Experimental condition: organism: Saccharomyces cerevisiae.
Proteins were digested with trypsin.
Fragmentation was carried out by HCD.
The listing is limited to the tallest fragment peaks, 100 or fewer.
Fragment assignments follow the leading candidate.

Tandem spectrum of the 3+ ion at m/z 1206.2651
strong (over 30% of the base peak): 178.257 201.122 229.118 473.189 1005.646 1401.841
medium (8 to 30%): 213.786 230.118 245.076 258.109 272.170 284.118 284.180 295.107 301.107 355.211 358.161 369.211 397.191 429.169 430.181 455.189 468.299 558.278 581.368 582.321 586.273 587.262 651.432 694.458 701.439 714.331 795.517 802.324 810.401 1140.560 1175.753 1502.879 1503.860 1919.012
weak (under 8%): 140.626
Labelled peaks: a2 (201.12), b2 (229.12), internal ED (245.08), y3 (355.21), b3 (358.16), y4 (468.30), b4 (473.19), a5 (558.28), y5 (581.37), b5 (586.27), y6 (694.46), y13++ (701.44), b7 (714.33), y7 (795.52), y9 (1005.65), y11 (1175.75), y13 (1401.84), y14 (1502.88), y18 (1919.01)
ID: DLEDIGAGDQGIM(ox)FGYATDETPEGLPLTILLAHK
Probability correct: 0.90
PTMs: oxidation on M13 | Formula: C160H250N38O55S | Calculated mass: 3615.7654 Da | Backbone bonds with an ion: 15 of 33 | Observed mass: 3615.773 Da